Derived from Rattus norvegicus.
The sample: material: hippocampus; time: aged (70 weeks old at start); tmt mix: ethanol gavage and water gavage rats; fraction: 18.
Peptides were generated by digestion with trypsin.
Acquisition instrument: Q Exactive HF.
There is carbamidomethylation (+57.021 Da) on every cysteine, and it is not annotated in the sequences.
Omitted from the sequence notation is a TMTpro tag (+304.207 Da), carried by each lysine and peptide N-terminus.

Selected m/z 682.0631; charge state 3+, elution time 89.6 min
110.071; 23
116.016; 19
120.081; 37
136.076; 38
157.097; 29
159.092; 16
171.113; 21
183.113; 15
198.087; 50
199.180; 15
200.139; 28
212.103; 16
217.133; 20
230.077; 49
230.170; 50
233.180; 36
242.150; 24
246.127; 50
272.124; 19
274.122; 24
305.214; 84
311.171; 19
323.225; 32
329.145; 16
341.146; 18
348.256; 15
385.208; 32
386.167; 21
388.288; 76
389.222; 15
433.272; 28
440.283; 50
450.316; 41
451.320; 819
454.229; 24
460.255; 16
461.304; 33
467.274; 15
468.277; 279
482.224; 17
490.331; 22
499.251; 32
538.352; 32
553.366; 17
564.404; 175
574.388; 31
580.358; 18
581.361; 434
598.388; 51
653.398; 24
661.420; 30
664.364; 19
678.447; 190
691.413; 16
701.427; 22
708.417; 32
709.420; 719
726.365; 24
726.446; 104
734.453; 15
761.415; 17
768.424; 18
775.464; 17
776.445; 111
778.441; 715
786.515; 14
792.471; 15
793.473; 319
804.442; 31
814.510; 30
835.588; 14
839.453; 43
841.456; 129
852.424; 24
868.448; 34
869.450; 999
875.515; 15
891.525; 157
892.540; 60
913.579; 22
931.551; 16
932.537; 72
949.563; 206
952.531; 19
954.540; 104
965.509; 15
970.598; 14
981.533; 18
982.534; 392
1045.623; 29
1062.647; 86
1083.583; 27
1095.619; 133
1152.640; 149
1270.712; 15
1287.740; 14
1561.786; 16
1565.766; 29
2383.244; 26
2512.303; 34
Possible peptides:
  YLQCILGVDNIK - 99%
PTMs: only the fixed ones
Molecular formula: C80[13C]14H156N18[15N]4O25S
Calculated monoisotopic mass: 2043.1684 Da
Precursor mass error: -0.4 ppm
Share of listed intensity explained: 71%
Cleavages seen: 11 of 11
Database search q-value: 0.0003
Observed mass: 2043.167 Da
Annotated peaks: imm(Y) (136.076), internal-GV (157.097), internal-LG (171.113), internal-DN (230.077), internal-LQ (242.150), internal-CI-CO (246.127), internal-GVD (272.124), internal-CI (274.122), whole tag (305.214), internal-VDN (329.145), internal-LGVD (385.208), internal-GVDN (386.167), a1 (440.283), y1 (451.320), b1 (468.277), a2 (553.366), y2 (564.404), b2 (581.361), y3-NH3 (661.420), y3 (678.447), b3-H2O (691.413), b3 (709.420), y4-H2O (775.464), y4-NH3 (776.445), y4 (793.473), a4 (841.456), b4-NH3 (852.424), b4 (869.450), y5-NH3 (875.515), y5 (892.540), y6-H2O (931.551), y6-NH3 (932.537), y6 (949.563), a5 (954.540), b5-NH3 (965.509), b5 (982.534), y7-NH3 (1045.623), y7 (1062.647), b6 (1095.619), b7 (1152.640)